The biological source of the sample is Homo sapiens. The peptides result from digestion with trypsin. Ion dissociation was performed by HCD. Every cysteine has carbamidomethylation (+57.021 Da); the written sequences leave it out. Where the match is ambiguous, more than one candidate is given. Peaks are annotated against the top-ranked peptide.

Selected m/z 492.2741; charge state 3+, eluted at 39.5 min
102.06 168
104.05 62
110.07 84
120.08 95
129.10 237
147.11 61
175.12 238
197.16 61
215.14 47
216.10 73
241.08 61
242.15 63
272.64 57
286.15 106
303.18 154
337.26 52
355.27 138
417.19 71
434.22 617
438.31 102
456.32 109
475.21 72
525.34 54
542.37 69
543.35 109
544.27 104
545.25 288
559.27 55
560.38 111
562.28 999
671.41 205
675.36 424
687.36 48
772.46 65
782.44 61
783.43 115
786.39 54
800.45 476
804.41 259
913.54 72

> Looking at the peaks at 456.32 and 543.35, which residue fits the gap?
The residue matching the gap of 87.03 is serine (S), residue mass 87.03.

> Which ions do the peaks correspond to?
* 175.12 = y1 +R
* 303.18 = y2 +Q
* 434.22 = y3 +M
* 562.28 = y4 +Q
* 675.36 = y5 +L
* 804.41 = y6 +E
* 355.27 = b3 +KLL
* 456.32 = b4 +T
* 543.35 = b5 +S
* 671.41 = b6 +Q
* 800.45 = b7 +E
* 913.54 = b8 +L
* 286.15 = y2-NH3
* 417.19 = y3-NH3
* 544.27 = y4-H2O
* 545.25 = y4-NH3
* 786.39 = y6-H2O
* 337.26 = b3-H2O
* 438.31 = b4-H2O
* 525.34 = b5-H2O
* 782.44 = b7-H2O
* 783.43 = b7-NH3
* 772.46 = a7
* 215.14 = internal-LT
* 216.10 = internal-SQ
* 242.15 = internal-LQ
* 102.06 = imm E
* 104.05 = imm M

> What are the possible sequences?
KLLTSQELQMQR
Match confidence: 0.99

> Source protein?
Probable helicase senataxin (SETX, Q7Z333), residues 1341 to 1352.

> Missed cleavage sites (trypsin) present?
1 found, after K1.